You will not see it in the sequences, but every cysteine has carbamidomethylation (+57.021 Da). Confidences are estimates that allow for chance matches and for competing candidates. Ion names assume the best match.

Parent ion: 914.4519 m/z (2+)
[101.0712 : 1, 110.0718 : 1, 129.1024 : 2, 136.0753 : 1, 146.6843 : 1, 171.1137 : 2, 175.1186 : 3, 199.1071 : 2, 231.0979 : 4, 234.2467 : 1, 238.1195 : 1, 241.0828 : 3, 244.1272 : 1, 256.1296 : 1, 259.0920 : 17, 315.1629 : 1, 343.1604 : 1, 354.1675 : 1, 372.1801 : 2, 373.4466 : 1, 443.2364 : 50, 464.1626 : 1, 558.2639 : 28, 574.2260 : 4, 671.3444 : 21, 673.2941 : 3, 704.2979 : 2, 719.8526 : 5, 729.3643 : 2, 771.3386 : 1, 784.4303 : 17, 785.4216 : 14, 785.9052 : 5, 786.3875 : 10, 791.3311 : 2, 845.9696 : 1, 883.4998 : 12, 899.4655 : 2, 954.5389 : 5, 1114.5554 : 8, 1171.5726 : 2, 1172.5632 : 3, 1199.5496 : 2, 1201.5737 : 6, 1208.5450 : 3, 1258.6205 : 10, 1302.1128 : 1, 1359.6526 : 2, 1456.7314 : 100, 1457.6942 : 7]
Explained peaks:
175.1186,y1
443.2364,y4
558.2639,y5
671.3444,y6
784.4303,y7
883.4998,y8
954.5389,y9
1114.5554,y10
1258.6205,y12
1359.6526,y13
1456.7314,y14
259.0920,b2
372.1801,b3
719.8526,y14-H2O++
241.0828,b2-H2O
354.1675,b3-H2O
231.0979,a2
171.1137,internal-AV
199.1071,internal-PT
238.1195,internal-PTG-H2O
256.1296,internal-PTG
343.1604,internal-PTGS
574.2260,internal-PTGSCA
Ranked matches:
1. EELPTGSCAVIIN[Deamidated]GPNR [confident]
Molecular formula: C76H126N22O28S
Theoretical neutral mass: 1826.8833 Da
Explained intensity: 79%
Protein match: Adenosine kinase (Adk1, Q8T3U8)
Residues: 164-180
Organism: Drosophila melanogaster
Neutral mass: 1826.889 Da

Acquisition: Derived from Drosophila melanogaster. The sample: strain: w1118; material: sperm from seminal vesicles; time: 7 days old; medium: cornmeal medium. The digestion used trypsin. Measurements were performed with Q Exactive as the instrument.